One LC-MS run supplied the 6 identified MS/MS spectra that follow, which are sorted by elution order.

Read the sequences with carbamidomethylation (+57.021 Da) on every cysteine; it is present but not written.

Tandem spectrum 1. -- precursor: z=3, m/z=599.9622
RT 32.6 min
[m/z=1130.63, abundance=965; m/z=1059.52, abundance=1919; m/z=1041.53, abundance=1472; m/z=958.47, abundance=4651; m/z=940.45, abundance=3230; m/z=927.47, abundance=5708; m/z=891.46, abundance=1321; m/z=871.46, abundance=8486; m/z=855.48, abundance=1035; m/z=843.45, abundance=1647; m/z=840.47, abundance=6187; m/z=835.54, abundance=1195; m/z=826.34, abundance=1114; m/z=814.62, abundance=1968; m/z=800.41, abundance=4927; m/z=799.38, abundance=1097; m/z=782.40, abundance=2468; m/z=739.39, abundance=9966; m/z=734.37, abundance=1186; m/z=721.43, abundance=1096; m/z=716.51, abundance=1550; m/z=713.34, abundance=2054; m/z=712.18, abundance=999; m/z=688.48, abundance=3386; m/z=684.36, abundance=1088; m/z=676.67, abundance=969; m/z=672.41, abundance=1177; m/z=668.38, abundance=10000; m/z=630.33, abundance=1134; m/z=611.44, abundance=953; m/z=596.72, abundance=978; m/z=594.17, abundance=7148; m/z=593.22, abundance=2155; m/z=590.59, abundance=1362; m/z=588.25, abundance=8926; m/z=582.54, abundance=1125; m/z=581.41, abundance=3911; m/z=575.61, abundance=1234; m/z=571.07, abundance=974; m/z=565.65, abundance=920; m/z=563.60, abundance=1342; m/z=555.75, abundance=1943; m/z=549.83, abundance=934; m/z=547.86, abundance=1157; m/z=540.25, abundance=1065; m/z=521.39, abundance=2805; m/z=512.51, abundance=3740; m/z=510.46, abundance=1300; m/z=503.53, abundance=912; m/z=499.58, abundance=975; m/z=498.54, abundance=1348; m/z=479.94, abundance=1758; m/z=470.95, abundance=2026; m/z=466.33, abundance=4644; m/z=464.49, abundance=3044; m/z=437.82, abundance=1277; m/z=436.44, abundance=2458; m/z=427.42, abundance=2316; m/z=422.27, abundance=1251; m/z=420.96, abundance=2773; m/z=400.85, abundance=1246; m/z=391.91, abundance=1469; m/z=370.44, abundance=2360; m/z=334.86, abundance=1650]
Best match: GLDRPSSSASTASDYRK, 0.99
Annotated peaks:
mz,ion
334.86,y5++
370.44,y6++
391.91,b8-H2O++ or y11+++
400.85,b8++
420.96,y7++ or y12+++
427.42,b9-H2O++
436.44,b9++
464.49,y8++
466.33,y3
470.95,b10-H2O++
479.94,b10++
521.39,b11-H2O++ or b5-H2O
581.41,y4
582.54,y4 M+1
594.17,p-H2O+++
630.33,y12++
668.38,y5
713.34,b7
721.43,y6-H2O
739.39,y6
782.40,b8-H2O
800.41,b8
814.62,y15++
826.34,b16++
840.47,y7
871.46,b9
927.47,y8
940.45,b10-H2O
958.47,b10
1041.53,b11-H2O
1059.52,b11
1130.63,b12

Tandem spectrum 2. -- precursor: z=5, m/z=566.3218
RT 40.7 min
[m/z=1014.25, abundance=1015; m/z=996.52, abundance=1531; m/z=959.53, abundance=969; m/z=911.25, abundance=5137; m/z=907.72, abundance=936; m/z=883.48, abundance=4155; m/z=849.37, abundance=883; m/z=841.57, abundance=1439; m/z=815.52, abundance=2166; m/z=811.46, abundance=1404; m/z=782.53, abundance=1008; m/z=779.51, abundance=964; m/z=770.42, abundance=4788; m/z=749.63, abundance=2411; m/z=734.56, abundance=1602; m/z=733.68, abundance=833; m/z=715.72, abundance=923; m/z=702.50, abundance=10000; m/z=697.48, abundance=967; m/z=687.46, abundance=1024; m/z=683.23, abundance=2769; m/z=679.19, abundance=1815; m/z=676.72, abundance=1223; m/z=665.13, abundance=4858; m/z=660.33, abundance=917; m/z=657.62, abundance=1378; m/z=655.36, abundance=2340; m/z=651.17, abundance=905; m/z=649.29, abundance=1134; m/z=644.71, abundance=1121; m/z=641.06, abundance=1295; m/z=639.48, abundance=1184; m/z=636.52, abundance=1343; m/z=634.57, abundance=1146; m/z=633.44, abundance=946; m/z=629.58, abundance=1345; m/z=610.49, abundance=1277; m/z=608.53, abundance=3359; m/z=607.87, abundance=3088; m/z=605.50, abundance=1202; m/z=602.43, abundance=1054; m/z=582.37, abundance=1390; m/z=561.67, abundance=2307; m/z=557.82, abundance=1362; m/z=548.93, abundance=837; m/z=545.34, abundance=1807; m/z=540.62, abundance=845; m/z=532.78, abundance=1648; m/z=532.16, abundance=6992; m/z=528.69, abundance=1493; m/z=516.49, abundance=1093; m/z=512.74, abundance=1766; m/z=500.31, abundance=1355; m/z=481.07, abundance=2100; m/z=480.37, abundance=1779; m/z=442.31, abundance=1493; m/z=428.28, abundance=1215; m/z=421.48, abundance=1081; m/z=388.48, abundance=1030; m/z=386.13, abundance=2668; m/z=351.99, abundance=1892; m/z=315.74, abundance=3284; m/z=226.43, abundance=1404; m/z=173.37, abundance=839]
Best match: TAPKTSPVPKPSRPPTSVSAPDLKNVR, 0.90
Annotated peaks:
mz,ion
421.48,y7++
516.49,y4
607.87,y17+++
629.58,y5
782.53,b8
841.57,y7
911.25,y17++

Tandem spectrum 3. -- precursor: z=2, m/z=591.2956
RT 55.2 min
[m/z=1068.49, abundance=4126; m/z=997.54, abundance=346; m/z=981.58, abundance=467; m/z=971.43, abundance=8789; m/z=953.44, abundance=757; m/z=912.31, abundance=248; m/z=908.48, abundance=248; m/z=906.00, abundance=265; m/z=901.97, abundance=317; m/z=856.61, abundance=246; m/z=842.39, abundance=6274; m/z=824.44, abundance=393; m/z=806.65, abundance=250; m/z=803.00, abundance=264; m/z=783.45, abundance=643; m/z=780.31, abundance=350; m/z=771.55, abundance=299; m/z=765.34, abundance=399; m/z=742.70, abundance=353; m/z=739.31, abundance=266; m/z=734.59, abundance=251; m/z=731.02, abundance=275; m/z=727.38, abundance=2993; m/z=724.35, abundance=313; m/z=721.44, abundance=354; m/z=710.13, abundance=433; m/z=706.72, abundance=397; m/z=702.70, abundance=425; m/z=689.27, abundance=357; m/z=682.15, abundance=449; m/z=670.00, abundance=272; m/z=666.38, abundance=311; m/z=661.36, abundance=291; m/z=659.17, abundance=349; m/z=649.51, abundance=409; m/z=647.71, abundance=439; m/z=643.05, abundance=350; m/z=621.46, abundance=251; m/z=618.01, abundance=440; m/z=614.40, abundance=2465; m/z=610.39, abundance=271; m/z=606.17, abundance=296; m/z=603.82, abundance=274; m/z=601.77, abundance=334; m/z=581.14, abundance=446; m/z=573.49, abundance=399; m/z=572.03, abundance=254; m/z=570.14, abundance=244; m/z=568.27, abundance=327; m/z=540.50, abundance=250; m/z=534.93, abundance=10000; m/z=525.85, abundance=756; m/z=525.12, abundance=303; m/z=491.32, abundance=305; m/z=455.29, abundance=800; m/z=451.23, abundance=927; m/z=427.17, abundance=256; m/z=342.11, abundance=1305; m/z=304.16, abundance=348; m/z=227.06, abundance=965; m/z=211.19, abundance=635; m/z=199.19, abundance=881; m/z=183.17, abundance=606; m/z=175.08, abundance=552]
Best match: LPEDLYFER, 0.99
Annotated peaks:
mz,ion
175.08,y1
183.17,a2
211.19,b2
304.16,y2
427.17,a4
451.23,y3
455.29,b4
534.93,y8++
568.27,b5
614.40,y4
727.38,y5
824.44,y6-H2O
842.39,y6
953.44,y7-H2O
971.43,y7
1068.49,y8

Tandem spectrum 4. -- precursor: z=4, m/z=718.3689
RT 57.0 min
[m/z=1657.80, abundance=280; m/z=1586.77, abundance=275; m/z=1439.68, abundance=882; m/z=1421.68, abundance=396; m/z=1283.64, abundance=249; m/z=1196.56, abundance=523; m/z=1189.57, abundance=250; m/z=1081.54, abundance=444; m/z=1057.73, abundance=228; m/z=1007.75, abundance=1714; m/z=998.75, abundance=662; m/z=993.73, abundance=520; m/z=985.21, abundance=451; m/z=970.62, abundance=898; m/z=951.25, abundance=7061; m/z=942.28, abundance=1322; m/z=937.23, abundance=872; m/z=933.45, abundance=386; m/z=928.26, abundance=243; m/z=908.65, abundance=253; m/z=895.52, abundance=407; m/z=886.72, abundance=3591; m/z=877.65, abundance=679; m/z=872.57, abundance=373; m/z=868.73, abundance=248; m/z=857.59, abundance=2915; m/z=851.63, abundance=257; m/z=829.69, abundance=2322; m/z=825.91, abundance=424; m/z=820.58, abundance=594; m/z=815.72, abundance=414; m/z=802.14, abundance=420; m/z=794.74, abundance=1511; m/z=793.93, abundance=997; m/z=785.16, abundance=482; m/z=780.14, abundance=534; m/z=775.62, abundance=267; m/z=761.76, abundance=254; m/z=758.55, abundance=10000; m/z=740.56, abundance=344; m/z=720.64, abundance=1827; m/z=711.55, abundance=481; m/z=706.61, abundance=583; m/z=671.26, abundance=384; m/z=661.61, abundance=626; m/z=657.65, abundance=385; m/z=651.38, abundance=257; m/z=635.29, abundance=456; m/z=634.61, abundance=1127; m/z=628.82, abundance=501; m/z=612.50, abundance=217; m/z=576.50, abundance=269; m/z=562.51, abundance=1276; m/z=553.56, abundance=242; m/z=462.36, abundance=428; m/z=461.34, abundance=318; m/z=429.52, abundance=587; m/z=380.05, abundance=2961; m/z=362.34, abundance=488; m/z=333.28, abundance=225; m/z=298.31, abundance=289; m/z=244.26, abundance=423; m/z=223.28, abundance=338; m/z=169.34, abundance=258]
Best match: SYTKSKEAWDSGVFANEIVPVTVSQK, 0.99
Annotated peaks:
mz,ion
223.28,a2
362.34,y3
380.05,y7++
429.52,y8++
461.34,y4
462.36,b4-H2O
562.51,y5
634.61,b17+++
661.61,y6
711.55,b13-H2O++
720.64,b13++
740.56,y7-H2O
758.55,y7
793.93,b14++
794.74,y15++
820.58,b15-H2O++
829.69,b15++
857.59,y8
886.72,b16++
942.28,b17-H2O++
951.25,b17++
970.62,y9
1007.75,b18++
1081.54,b9
1283.64,b11
1421.68,b13-H2O
1439.68,b13
1586.77,b14
1657.80,b15

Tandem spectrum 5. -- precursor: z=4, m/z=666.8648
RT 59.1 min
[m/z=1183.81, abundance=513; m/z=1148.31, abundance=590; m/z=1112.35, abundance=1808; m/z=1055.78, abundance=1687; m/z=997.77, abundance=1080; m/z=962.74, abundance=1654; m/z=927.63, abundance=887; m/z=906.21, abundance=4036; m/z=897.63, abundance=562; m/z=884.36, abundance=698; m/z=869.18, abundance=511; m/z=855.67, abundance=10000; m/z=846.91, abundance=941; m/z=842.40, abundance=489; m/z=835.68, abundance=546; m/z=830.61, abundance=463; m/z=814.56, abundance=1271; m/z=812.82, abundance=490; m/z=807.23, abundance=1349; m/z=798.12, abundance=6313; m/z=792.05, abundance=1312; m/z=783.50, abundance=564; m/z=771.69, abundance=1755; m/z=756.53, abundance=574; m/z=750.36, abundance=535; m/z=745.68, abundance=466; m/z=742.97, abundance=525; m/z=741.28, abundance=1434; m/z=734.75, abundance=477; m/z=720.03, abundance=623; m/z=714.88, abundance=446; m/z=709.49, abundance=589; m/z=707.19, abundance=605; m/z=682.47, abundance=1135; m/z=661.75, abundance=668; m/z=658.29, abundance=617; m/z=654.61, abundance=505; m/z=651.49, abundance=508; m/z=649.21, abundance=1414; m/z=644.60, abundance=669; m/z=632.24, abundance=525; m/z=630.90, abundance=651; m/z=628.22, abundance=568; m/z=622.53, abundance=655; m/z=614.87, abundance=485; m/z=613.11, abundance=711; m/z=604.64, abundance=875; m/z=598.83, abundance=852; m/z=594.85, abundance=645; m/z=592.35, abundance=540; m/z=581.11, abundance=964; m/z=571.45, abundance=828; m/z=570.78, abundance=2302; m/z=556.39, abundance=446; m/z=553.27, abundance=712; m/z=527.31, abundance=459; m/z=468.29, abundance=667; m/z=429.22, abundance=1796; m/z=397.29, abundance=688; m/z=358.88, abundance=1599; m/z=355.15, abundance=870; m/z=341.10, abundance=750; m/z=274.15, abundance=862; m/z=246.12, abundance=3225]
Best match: CIPALDALTPANEDQKIGIEIVKR, 0.99
Annotated peaks:
mz,ion
246.12,a2
274.15,b2
570.78,y15+++
604.64,y16+++
741.28,b14++ or b7
771.69,y13++
798.12,y22+++ or y14-H2O++
807.23,y14++
814.56,y7
855.67,y15++
906.21,y16++
927.63,y8
962.74,y17++
1055.78,y9 or y19++
1112.35,y20++
1183.81,y10

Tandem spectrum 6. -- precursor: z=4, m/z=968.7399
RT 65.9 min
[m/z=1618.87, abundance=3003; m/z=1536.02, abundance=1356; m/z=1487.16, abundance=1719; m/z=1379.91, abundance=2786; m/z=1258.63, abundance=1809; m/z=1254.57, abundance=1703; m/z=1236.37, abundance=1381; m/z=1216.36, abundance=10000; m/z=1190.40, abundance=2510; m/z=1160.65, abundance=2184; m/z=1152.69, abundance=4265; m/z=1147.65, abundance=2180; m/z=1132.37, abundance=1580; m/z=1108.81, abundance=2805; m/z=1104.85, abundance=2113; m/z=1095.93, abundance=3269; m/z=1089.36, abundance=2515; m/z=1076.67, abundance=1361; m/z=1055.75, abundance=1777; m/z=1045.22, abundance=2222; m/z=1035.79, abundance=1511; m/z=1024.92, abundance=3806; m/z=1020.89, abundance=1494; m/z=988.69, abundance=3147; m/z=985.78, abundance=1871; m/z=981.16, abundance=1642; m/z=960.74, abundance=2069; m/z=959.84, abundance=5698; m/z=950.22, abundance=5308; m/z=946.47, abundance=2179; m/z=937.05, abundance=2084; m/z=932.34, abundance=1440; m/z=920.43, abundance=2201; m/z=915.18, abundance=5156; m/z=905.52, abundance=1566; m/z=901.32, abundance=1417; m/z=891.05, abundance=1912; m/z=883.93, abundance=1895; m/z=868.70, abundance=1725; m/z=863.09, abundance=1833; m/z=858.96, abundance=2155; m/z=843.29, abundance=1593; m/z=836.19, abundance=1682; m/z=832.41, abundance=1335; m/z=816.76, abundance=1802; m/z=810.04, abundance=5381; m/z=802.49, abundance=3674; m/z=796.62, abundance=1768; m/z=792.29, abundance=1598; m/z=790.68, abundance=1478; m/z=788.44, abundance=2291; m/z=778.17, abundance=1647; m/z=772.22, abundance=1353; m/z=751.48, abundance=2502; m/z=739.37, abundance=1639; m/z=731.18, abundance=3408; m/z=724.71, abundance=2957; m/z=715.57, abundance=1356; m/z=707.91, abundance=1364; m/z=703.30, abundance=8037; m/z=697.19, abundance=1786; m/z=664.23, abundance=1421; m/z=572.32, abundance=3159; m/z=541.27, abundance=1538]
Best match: SFNRTPKGWTSENIPIM(ox)ITIQPTEVNVVPETEDL, 0.90
Annotated peaks:
mz,ion
703.30,y6 or b6
731.18,b19+++
802.49,y7
810.04,b14++
901.32,y8
915.18,b16++
920.43,b24+++
988.69,b17++
1045.22,b18++
1095.93,b19++
1147.65,a10
1216.36,b21++
1379.91,b24++
1536.02,b27++
1618.87,b14

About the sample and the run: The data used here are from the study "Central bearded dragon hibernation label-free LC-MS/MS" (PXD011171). This sample is of Pogona vitticeps origin. The protein sample was treated with trypsin for digestion. Source instrument: Orbitrap Fusion Lumos. Low-resolution MS/MS; allow 0.5 m/z on fragment masses.